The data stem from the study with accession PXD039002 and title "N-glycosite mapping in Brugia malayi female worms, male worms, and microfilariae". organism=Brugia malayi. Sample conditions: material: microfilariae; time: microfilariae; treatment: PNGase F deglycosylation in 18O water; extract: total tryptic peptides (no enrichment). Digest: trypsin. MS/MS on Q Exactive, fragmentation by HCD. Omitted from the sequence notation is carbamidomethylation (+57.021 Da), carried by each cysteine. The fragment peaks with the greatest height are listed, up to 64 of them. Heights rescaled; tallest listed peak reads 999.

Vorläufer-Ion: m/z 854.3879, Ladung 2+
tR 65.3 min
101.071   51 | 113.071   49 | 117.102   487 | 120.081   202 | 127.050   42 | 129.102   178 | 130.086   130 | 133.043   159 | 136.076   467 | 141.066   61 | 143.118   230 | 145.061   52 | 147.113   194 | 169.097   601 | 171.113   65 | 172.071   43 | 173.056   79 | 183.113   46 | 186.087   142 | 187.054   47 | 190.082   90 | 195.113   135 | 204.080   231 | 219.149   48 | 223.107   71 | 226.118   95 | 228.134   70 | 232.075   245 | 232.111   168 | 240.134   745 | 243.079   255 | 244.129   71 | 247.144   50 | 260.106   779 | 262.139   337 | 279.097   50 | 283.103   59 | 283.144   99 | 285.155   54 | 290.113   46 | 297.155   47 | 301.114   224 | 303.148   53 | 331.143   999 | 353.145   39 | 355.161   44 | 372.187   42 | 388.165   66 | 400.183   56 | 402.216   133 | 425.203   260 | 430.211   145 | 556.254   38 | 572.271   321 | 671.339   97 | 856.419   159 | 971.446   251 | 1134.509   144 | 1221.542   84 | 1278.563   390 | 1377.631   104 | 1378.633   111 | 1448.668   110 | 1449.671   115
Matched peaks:
mz,ion
147.113,y1 +K
262.139,y2 +D
425.203,y3 +Y
572.271,y4 +F
671.339,y5 +V
856.419,y7 +GQ
971.446,y8 +N[Deamidated]
1134.509,y9 +Y
1221.542,y10 +S
1278.563,y11 +G
1377.631,y12 +V
1448.668,y13 +A
260.106,b2 +VC
331.143,b3 +A
430.211,b4 +V
129.102,y1-H2O
130.086,y1-NH3
244.129,y2-H2O
556.254,b6-H2O
232.111,a2
303.148,a3
402.216,a4
127.050,GS-H2O internal
143.118,AV-CO internal
145.061,GS internal
171.113,AV internal
173.056,N[Deamidated]G internal
186.087,GQ internal
204.080,CA-CO internal
219.149,VF-CO internal
228.134,QV internal
232.075,CA internal
247.144,VF internal
279.097,YN[Deamidated] internal
285.155,GQV internal
301.114,N[Deamidated]GQ internal
388.165,CAVG internal
400.183,N[Deamidated]GQV internal
101.071,Imm-Q
120.081,Imm-F
133.043,Imm-C(cam)
136.076,Imm-Y
1378.633,y12 isotope
1449.671,y13 isotope
What it could be:
1) VCAVGSYN[Deamidated]GQVFYDK, secure
Theoretical neutral mass: 1706.7610 Da
Precursor error: +0.1 ppm
Matched intensity: 72%
Bond coverage: 12 of 14
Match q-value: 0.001
Neutral mass: 1706.761 Da
Residues the ladder does not order: V1-C2, G9-Q10